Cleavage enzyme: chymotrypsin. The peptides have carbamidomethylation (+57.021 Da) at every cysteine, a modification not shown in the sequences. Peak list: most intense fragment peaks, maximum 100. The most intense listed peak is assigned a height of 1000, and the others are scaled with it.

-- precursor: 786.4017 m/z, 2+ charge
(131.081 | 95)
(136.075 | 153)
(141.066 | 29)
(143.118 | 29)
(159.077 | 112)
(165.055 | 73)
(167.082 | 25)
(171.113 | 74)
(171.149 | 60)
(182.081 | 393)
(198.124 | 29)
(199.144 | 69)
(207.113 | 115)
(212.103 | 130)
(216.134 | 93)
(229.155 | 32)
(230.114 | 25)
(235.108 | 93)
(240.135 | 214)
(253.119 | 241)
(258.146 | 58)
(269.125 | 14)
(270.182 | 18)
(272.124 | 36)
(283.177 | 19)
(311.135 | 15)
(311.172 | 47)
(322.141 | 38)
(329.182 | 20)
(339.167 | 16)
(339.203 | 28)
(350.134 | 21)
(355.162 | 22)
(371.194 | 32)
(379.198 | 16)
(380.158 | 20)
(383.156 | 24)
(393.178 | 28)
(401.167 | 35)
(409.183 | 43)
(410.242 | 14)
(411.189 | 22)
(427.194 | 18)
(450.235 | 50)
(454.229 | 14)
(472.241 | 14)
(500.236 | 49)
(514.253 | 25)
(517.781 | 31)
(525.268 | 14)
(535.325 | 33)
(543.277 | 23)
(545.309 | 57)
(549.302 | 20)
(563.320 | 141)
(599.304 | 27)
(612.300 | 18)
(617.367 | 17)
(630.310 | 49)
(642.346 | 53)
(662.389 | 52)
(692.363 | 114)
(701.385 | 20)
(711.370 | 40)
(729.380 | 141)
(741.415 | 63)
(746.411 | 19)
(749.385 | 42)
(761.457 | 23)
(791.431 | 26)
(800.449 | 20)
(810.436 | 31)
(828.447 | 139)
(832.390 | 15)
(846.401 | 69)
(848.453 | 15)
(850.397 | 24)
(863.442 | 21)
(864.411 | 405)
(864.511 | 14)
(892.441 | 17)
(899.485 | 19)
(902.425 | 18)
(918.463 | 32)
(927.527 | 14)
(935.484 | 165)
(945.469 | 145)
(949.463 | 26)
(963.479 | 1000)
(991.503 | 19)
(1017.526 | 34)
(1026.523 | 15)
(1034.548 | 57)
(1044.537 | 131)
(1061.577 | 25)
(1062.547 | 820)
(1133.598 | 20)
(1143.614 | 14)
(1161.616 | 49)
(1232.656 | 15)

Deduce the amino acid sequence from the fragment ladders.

From precursor m/z 786.4017 and charge 2+, the neutral mass comes to 1570.789 Da.

y series, read from the C-terminus, beginning at water plus a proton (19.018):
y1 182.081: +163.063 = Y
y2 253.119: +71.038 = A
y4 411.189: +158.070 = possibly A + S, or G + T (order not shown)
Last y ion to whole peptide (MH+): 1160.61 = an unresolved gap

In the b series, reading runs from the N-terminus and begins at a proton (1.007):
b2 235.108: +234.101 = possibly A + Y, or F + S, or H + P (order not shown)
b3 322.141: +87.033 = S
b4 450.235: +128.094 = K
b5 563.320: +113.085 = L/I
b6 692.363: +129.043 = E
b7 749.385: +57.022 = G
b8 864.411: +115.026 = D
b9 963.479: +99.068 = V
b10 1062.547: +99.068 = V
b11 1161.616: +99.069 = V
b12 1232.656: +71.040 = A
Last b -> MH+ - H2O (whole peptide): 321.13 = an unresolved gap

Given the precursor mass, the b ion at 1232.656 and the y ion at 253.119 break bonds that are 87.03 apart: S

What the steps support is [234.101]SKLEGDVVVASAY; they leave the rest open. L is written for L/I.

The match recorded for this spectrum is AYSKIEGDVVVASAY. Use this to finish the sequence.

234.101: AY, 234.100 by calculation
Total: 1570.788 Da calculated, 1570.789 Da from the precursor.

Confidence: near certain
Assignments:
131.081 int(AS-CO)
136.075 immonium Y
141.066 int(AS-H2O)
143.118 int(VA-CO)
159.077 int(AS)
171.113 int(VA)
171.149 int(VV-CO)
182.081 y_1
198.124 int(SK-H2O)
199.144 int(VV)
207.113 a_2
212.103 int(ASA-H2O)
216.134 int(SK)
230.114 int(ASA)
235.108 b_2
240.135 int(VAS-H2O)
253.119 y_2
258.146 int(VAS)
270.182 int(VVA)
272.124 int(GDV)
322.141 b_3
329.182 int(VASA)
371.194 int(GDVV)
379.198 int(YSK)
393.178 y_4-H2O
401.167 int(EGDV)
411.189 y_4
450.235 b_4
535.325 a_5
545.309 b_5-H2O
563.320 b_5
692.363 b_6
749.385 b_7
846.401 b_8-H2O
864.411 b_8
935.484 a_9
945.469 b_9-H2O
963.479 b_9
1034.548 a_10
1044.537 b_10-H2O
1062.547 b_10
1143.614 b_11-H2O
1161.616 b_11
1232.656 b_12